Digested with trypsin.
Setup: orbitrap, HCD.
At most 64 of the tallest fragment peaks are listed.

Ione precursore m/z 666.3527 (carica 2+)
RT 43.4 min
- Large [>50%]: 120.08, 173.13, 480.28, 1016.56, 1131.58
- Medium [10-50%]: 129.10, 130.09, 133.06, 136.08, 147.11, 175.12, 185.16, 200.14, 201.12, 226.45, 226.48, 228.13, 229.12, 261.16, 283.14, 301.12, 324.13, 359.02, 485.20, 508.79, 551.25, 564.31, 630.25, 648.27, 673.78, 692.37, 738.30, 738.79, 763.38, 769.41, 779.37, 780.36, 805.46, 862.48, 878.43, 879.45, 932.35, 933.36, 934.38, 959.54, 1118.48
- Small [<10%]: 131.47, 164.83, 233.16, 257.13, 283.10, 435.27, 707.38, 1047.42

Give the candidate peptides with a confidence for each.
1. SLDGPGLQEFIR: 0.99

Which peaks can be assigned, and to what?
ion	m/z
y1	175.12
y3	435.27
y4	564.31
y5	692.37
y6	805.46
y7	862.48
y8	959.54
y8²⁺	480.28
y9	1016.56
y9²⁺	508.79
y10	1131.58
b2	201.12
a2	173.13
internal LD	229.12
Imm-F	120.08

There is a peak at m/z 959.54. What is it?
The peak at m/z 959.54 is assigned to y8, which represents the last 8 residues (PGLQEFIR), charge 1+.

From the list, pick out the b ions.
b2.

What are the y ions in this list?
y1, y3, y4, y5, y6, y7, y8, y9 and y10.

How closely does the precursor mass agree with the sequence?
Using the theoretical m/z of 666.3513, one obtains an error of +2.1 ppm.